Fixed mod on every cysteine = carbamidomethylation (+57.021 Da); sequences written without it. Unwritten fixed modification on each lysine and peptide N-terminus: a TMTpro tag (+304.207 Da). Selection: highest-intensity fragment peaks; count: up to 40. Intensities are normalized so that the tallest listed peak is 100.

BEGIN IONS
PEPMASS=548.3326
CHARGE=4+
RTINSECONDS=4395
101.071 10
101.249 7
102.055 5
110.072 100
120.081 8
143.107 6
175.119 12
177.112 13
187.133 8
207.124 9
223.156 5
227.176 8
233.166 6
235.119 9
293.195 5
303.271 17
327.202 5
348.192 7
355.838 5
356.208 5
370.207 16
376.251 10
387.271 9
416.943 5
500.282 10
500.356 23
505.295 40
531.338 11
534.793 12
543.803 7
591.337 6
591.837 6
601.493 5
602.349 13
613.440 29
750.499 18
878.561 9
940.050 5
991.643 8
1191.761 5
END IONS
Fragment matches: 175.12 = y1 +R, 387.27 = y3 +LV, 500.36 = y4 +L, 613.44 = y5 +L, 750.50 = y6 +H, 878.56 = y7 +Q, 991.64 = y8 +L, 1191.76 = y10 +SI, 376.25 = b1 +A, 505.30 = b2 +E, 602.35 = b3 +P, 370.21 = b4++ +H, 500.28 = b6++ +FL, 543.80 = b7++ +S, 534.79 = b7-H2O++, 591.34 = b8-H2O++, 207.12 = internal PH-CO, 227.18 = internal IL, 235.12 = internal PH, 348.19 = internal FLS, 101.07 = Q immonium, 102.06 = E immonium, 110.07 = H immonium, 120.08 = F immonium, 591.84 = b8-H2O++ isotope
Hits:
#1 AEPHFLSILQHLLLVR (very high)
Modifications: only the fixed ones | Formula: C97[13C]7H169N25[15N]2O24 | Cleavages seen: 13 of 15 | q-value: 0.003 | Source protein: Protein diaphanous homolog 1 (DIAPH1, O60610) | Protein positions: 406-421 | Observed mass: 2189.301 Da | Residues whose order the peaks leave open: F5-L6, L14-V15

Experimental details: The specimen is from Homo sapiens. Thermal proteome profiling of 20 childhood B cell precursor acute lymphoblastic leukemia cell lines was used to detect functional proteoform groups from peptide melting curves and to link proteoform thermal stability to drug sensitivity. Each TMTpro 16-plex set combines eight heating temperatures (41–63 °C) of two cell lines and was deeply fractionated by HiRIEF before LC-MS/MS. Sample conditions: material: cells; health: childhood B cell precursor acute lymphoblastic leukemia; extract: soluble protein after heat treatment; fraction: 55. The protein sample was treated with trypsin for digestion. Fragmentation was carried out by HCD, with Q Exactive HF as the instrument.